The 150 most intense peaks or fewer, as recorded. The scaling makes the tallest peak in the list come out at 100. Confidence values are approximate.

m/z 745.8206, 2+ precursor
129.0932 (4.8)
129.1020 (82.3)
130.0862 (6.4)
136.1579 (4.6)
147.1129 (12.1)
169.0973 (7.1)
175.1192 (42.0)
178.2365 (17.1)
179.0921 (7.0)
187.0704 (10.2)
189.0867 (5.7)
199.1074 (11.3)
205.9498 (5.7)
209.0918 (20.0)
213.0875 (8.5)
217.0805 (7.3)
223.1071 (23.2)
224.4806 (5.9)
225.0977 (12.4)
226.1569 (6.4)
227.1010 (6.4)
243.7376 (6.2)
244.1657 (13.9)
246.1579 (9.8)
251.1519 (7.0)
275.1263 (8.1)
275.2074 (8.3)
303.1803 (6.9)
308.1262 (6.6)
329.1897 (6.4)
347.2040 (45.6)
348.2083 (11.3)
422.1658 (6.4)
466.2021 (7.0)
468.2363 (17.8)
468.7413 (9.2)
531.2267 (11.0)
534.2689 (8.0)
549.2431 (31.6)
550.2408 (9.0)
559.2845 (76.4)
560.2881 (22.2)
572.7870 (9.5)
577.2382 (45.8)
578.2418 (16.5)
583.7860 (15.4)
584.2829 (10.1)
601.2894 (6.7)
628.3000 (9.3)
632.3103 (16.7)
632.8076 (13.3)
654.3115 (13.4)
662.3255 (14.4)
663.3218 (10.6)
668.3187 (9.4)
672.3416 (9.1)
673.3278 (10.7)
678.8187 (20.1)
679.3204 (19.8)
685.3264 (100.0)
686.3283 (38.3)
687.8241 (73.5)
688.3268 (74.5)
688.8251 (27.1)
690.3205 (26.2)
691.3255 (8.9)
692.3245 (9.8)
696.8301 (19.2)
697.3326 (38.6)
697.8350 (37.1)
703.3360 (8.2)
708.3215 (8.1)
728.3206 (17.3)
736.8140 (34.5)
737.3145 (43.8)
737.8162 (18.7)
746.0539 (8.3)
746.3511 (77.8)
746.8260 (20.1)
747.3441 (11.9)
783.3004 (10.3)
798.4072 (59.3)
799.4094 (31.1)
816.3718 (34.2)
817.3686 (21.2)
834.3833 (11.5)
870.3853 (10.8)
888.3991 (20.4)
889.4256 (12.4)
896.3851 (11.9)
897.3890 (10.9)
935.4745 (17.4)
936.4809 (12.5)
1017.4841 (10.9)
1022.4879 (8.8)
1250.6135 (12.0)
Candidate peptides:
  EPGSSHLGS(+79.97)PDTAR	confident, 99%
Modifications: phosphorylation on S9
Formula: C57H92N19O26P
Theoretical neutral mass: 1489.6199 Da
Precursor mass error: +4.6 ppm
Intensity explained: 49%
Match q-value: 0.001
Protein match: Regulator of G-protein signaling 14 (Rgs14, P97492)
Protein positions: 195-208
Species: Mus musculus
Residues the ladder does not order: E1-P2, G3-H6, G8-S9, P10-D11
Peak identities:
- 175.1192: y1
- 189.0867: int. DT-CO
- 199.1074: a2
- 209.0918: b2-H2O
- 213.0875: int. PD
- 217.0805: int. DT
- 225.0977: int. SH
- 227.1010: b2
- 246.1579: y2
- 251.1519: int. HL
- 329.1897: y3-H2O
- 347.2040: y3
- 348.2083: y3 iso1
- 466.2021: int. PGSSH
- 468.2363: y9-H3PO4^2+
- 468.7413: y9-H3PO4^2+ iso1
- 559.2845: y5
- 560.2881: y5 iso1
- 577.2382: b6-H2O
- 578.2418: b6-H2O iso1
- 583.7860: y12-H3PO4^2+
- 584.2829: y12-H3PO4^2+ iso1
- 628.3000: y6-H3PO4
- 632.3103: y13-H3PO4^2+
- 632.8076: y13-H3PO4^2+ iso1
- 685.3264: y7-H3PO4
- 686.3283: y7-H3PO4 iso1
- 690.3205: b7-H2O
- 691.3255: b7-H2O iso1
- 696.8301: p-H3PO4^2+
- 708.3215: b7
- 736.8140: p-H2O^2+
- 737.3145: p-NH3^2+
- 737.8162: p-NH3^2+ iso1
- 783.3004: y7
- 798.4072: y8-H3PO4
- 799.4094: y8-H3PO4 iso1
- 834.3833: b9-H3PO4
- 896.3851: y8
- 897.3890: y8 iso1
- 935.4745: y9-H3PO4
- 936.4809: y9-H3PO4 iso1
- 1022.4879: y10-H3PO4

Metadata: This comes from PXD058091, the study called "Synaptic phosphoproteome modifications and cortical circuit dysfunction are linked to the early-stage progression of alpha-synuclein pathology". Sample origin: Mus musculus. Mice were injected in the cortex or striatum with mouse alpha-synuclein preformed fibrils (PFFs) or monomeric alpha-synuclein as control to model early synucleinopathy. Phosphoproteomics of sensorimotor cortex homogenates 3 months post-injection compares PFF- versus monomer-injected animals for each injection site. Sample conditions: strain: C57; material: sensorimotor cortex homogenate; treatment: alpha-synuclein preformed fibrils; time: 3 months post-injection; extract: phosphopeptide enrichment (PolyMAC). The sample was digested using trypsin. Instrument: Orbitrap Fusion Lumos; fragmentation: HCD.